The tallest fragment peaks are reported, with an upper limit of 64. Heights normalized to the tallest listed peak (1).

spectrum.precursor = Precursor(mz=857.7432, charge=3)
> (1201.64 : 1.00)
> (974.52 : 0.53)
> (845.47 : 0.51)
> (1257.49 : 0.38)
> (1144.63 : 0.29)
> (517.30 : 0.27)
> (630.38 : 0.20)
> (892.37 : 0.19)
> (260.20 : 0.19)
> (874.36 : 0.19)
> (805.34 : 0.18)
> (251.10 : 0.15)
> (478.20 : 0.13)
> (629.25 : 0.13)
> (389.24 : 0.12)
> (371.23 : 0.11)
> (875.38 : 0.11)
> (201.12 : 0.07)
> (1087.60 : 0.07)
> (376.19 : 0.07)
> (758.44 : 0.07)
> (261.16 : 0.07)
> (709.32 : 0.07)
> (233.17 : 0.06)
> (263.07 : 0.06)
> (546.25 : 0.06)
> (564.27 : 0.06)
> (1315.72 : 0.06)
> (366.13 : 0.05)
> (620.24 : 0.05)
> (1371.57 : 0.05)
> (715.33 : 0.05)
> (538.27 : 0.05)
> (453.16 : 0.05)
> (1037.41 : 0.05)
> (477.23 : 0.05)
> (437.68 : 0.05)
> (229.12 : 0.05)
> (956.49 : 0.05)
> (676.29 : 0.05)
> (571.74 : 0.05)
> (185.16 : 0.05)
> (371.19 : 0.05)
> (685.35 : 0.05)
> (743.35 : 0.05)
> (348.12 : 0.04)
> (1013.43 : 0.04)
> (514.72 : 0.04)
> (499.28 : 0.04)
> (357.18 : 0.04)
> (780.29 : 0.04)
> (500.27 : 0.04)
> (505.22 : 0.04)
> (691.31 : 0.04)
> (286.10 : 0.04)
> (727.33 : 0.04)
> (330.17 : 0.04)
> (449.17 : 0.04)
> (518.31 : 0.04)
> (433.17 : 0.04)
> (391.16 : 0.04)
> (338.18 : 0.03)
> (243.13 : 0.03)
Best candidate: M(ox)DKSPTESYSDIGGLESQIQEIK [very high, 99%]
Modified residues: oxidation on M1
Formula: C108H175N27O43S
Matched intensity: 79%
Bond coverage: 18 of 22
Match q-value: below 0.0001
Protein's organism: Saccharomyces cerevisiae
Precursor neutral mass: 2570.208 Da
Order not shown by the fragments: M1-D2, P5-T6, Y9-S10, I22-K23
Explained peaks:
internal-DI-CO 201.12
internal-DI 229.12
internal-LE 243.13
internal-SY 251.10
y(2)+ 260.20
b(2)+ 263.07
internal-YSD-H2O 348.12
internal-GGLE 357.18
internal-YSD 366.13
y(3)-H2O+ 371.23
y(3)+ 389.24
b(3)+ 391.16
b(8)-H2O++ 437.68
internal-SYSD 453.16
b(4)+ 478.20
y(4)-H2O+ 499.28
y(4)-NH3+ 500.27
y(4)+ 517.30
b(10)++ 571.74
b(11)-H2O++ 620.24
b(11)++ 629.25
y(5)+ 630.38
b(6)+ 676.29
y(6)+ 758.44
b(7)+ 805.34
y(7)+ 845.47
b(8)-H2O+ 874.36
b(8)+ 892.37
y(8)+ 974.52
b(9)-H2O+ 1037.41
y(9)+ 1087.60
y(10)+ 1144.63
y(11)+ 1201.64
b(11)+ 1257.49

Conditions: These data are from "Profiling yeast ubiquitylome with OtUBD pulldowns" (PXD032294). Derived from Saccharomyces cerevisiae. Sample conditions: material: whole cell lysate, affinity pulldown eluate; medium: YPD; time: mid-exponential phase. Proteolytic enzyme: trypsin. Acquired on Q Exactive.